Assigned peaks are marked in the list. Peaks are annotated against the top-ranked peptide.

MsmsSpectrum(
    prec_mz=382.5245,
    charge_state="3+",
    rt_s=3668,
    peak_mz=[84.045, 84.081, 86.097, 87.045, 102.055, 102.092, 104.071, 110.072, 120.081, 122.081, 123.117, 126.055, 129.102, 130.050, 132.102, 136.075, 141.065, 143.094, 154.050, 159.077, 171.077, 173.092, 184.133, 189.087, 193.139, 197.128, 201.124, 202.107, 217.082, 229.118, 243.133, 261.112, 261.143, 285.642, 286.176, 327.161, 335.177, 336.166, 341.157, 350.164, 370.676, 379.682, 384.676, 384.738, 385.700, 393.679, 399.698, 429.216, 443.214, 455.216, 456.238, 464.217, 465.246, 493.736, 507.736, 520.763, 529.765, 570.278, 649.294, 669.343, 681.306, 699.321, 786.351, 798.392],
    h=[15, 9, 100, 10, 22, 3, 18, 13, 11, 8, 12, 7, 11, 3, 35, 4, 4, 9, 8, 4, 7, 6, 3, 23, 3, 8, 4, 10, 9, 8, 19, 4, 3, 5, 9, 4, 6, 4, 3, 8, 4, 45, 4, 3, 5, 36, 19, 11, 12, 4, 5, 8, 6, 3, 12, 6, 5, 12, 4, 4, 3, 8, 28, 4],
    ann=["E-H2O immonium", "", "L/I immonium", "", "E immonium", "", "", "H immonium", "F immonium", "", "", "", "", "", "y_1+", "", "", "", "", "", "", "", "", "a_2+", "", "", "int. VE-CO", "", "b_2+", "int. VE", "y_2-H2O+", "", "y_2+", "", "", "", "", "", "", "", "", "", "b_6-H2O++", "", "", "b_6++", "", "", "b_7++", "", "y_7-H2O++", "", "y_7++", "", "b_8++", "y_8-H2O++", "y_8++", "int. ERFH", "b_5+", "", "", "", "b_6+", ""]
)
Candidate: SEERFHVEL
Confidence: secure, 99%
Mods: none
Bond coverage: 6 of 8
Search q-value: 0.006
Observed mass: 1144.552 Da
Order not shown by the fragments: E3-F5

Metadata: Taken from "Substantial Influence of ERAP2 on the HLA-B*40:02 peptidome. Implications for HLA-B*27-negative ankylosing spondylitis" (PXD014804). The analysed material came from Homo sapiens. Recorded for this sample: strain: HMy2.C1R transfected with HLA-B*40:02; material: B lymphoblastoid cells; extract: HLA class I-bound peptides (W6/32 immunoaffinity, acid elution). A protease was not used on the sample before the peptides were measured. Mass spectrometer: Q Exactive. Fragmentation method: HCD.